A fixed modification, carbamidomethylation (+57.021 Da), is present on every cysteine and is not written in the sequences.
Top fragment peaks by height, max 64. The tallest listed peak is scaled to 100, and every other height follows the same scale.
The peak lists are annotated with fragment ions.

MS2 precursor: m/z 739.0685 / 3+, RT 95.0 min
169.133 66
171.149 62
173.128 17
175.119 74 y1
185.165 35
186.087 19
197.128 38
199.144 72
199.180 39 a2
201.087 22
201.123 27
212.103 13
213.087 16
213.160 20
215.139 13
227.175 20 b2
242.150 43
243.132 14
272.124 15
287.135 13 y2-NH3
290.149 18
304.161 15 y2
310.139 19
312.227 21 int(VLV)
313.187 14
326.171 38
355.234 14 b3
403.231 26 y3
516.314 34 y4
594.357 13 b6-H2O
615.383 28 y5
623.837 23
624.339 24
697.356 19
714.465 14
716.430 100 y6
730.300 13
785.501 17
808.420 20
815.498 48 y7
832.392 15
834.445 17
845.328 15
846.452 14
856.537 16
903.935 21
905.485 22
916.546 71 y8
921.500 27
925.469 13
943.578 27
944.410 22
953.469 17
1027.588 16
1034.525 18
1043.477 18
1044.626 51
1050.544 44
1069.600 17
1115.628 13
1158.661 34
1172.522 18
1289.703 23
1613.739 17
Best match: ILQGTVTSDANAQTVTVLVER (0.99)
Formula: C94H163N27O34; Calculated monoisotopic mass: 2214.1856 Da; Error: -0.9 ppm; Protein match: Small ribosomal subunit protein uS17 (rpsQ, Q5LW49); Observed mass: 2214.184 Da
Probable second peptide in the scan: LQAAFAPTELEVVDDSESHR (3+), giving 242.150 (b2), 313.187 (b3), 944.410 (y8), 1043.477 (y9), 1172.522 (y10)

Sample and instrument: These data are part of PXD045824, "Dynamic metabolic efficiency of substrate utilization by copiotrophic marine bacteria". The study covers Alteromonas macleodii and Ruegeria pomeroyi DSS-3. Experimental condition: strain: DSS-3; material: cells; medium: glucose + acetate. The digest was prepared with trypsin. The peptides were measured on Orbitrap Fusion.